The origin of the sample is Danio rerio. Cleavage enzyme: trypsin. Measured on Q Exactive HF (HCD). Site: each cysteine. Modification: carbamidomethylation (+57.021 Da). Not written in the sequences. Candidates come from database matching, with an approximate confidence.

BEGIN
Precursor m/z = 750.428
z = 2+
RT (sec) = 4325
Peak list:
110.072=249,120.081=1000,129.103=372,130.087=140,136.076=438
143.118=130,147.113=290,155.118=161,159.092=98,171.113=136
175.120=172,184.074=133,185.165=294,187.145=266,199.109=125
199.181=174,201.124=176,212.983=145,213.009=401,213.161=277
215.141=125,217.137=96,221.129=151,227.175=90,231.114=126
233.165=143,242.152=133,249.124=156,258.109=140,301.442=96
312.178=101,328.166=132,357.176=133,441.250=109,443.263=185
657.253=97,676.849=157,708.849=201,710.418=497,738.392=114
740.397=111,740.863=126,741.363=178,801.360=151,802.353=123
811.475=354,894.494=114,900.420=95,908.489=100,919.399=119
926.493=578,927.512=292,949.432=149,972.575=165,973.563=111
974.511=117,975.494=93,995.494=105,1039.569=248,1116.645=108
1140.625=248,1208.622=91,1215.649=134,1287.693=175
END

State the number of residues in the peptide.
Residues: 13.

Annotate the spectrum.
* 120.081 = imm. F
* 926.493 = y8
* 710.418 = y6
* 811.475 = y7
* 185.165 = a2
* 213.161 = b2
* 1039.569 = y9
* 1140.625 = y10
* 443.263 = b4-H2O
* 1287.693 = y11
* 175.120 = y1
* 908.489 = y8-H2O

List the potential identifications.
LVFTLDTPPVLER
P(correct): 99%
Other candidates: none in contention

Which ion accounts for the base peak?
m/z 120.081 is due to imm. F, that is, the immonium ion of phenylalanine.

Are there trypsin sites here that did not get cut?
Missed sites: 0.

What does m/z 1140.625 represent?
You are looking at y10 at m/z 1140.625, which corresponds to the last 10 residues (TLDTPPVLER), charge 1+.

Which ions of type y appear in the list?
y1, y6, y7, y8, y9, y10 and y11.